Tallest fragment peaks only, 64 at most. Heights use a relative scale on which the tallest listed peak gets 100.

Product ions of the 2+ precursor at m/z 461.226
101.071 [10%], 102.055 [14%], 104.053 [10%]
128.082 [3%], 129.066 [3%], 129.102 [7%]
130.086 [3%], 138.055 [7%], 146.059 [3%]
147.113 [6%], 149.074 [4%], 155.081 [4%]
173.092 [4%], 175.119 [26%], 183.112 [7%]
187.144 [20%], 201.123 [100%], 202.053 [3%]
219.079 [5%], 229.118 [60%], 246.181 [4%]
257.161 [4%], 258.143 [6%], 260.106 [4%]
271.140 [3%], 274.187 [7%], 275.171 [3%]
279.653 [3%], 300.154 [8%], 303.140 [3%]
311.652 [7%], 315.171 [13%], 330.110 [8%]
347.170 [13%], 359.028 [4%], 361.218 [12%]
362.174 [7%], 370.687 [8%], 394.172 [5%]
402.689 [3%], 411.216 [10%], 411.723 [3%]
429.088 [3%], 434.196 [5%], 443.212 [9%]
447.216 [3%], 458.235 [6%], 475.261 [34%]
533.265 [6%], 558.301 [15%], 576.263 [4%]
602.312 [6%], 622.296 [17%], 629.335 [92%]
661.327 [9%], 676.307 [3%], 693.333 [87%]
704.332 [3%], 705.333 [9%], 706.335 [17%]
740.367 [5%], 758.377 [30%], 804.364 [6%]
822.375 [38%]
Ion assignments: y1 +R (175.119), y2 +V (274.187), y3 +S (361.218), y4 +N (475.261), y5 +M(ox) (622.296), y5^2+ (311.652), y6 +A (693.333), y6^2+ (347.170), y7 +E (822.375), b2 +VE (229.118), b3 +A (300.154), y2-17 (257.161), y4-17 (458.235), y5-64 (558.301), y5-64^2+ (279.653), y5-17^2+ (303.140), y6-64 (629.335), y6-17 (676.307), y6-64^2+ (315.171), y7-64 (758.377), y7-18 (804.364), y7-18^2+ (402.689), a2 (201.123), internal AM(ox) (219.079), immonium E (102.055), immonium M (104.053)
Candidates, best first:
  VEAM(ox)NSVR - 0.99
Chemical formula: C36H64N12O14S
Calculated monoisotopic mass: 920.4386 Da
Intensity explained: 73%
Order not shown by the fragments: none

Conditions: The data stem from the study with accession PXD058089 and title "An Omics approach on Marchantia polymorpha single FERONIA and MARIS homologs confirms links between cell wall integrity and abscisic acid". Sampled organism(s): Marchantia polymorpha. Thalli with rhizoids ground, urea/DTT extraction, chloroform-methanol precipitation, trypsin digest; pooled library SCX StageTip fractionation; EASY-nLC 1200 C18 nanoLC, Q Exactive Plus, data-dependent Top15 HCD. Sample details: run type: fraction series; material: thallus with rhizoids; pooled conditions: Tak-1, Tak-2, Mpfer-1, Mpmri-1; extract: strong cation exchange fractionation; fraction: SCX fraction 5. The proteins had been digested by trypsin. The measurements used Q Exactive Plus as the mass spectrometer and HCD for fragmentation.